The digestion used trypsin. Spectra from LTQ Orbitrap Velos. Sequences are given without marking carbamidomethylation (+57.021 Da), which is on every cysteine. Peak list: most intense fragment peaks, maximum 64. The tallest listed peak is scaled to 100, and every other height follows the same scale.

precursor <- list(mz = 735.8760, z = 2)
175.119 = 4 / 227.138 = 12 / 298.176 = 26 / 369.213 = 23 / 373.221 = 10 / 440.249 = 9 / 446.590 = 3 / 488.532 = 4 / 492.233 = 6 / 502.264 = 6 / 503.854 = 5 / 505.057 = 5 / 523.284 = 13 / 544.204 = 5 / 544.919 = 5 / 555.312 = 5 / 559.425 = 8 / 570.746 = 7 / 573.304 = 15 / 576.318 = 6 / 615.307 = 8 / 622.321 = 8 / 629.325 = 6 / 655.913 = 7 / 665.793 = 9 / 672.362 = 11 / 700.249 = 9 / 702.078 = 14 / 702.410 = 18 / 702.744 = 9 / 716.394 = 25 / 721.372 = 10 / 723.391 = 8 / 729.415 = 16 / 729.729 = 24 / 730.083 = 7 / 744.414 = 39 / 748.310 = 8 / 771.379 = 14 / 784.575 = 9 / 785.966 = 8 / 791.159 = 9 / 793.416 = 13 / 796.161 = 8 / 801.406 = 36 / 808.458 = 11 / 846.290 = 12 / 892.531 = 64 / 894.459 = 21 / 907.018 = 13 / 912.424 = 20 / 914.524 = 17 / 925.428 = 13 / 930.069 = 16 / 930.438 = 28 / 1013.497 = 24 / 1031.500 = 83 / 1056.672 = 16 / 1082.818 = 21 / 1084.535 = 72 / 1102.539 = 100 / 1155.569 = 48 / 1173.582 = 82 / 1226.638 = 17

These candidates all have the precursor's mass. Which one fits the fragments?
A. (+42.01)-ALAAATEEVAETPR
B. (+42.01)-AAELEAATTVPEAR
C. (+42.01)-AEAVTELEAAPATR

A

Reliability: confident, 99%
Ion assignments: 1102.539 [y10] | 1031.500 [y9] | 1173.582 [y11] | 1084.535 [y10-H2O] | 1155.569 [y11-H2O] | 801.406 [y7] | 930.438 [y8] | 298.176 [b3] | 1013.497 [y9-H2O] | 369.213 [b4] | 573.304 [y5] | 523.284 [b6-H2O] | 227.138 [b2] | 672.362 [y6] | 373.221 [y3] | 440.249 [b5] | 502.264 [y4] | 175.119 [y1]